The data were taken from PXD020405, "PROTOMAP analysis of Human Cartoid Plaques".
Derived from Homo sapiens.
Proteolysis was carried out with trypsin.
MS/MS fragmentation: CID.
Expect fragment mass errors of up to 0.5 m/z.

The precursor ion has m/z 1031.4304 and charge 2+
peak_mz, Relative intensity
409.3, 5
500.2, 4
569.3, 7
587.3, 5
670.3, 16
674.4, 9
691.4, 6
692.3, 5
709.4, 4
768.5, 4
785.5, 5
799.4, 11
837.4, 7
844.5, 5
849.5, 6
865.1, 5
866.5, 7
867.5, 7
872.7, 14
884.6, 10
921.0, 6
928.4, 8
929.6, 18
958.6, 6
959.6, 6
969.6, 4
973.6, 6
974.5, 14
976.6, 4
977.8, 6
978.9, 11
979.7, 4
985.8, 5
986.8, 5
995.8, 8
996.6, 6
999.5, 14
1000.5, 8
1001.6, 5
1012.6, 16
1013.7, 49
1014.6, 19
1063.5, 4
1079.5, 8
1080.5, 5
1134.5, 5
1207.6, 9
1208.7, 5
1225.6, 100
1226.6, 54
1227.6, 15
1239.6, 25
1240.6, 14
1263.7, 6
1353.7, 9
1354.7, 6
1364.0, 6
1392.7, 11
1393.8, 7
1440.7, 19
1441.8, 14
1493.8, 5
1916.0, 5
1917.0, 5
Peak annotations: 409.3 = y3 +FDK, 569.3 = y4 +C[+57.0215], 670.3 = y5 +T, 799.4 = y6 +E, 928.4 = y7 +E, 999.5 = y8 +A, 500.2 = y8++, 1225.6 = y10 +PE, 1353.7 = y11 +K, 1440.7 = y12 +S, 785.5 = y13++ +E, 872.7 = y14++ +C[+71.0371], 929.6 = y15++ +N, 709.4 = b6, 837.4 = b7 +K, 1063.5 = b9 +PE, 1134.5 = b10 +A, 1263.7 = b11 +E, 1392.7 = b12 +E, 1207.6 = y10-H2O, 691.4 = b6-H2O, 1000.5 = y8 iso1, 1208.7 = y10-H2O iso1, 1226.6 = y10 iso1, 1354.7 = y11 iso1, 1393.8 = b12 iso1, 1441.8 = y12 iso1
Proposed sequence: GFNC[+71.0371]ESKPEAEETC[+57.0215]FDK
Conf.: strong
Modified residues: propionamide on C4 and carbamidomethylation on C14; Formula: C86H128N22O33S2; Calculated monoisotopic mass: 2060.8456 Da; Precursor mass error: +0.3 ppm; Bond coverage: 12 of 16; Organism: Homo sapiens; Order not shown by the fragments: G1-F2, P8-E9, F15-K17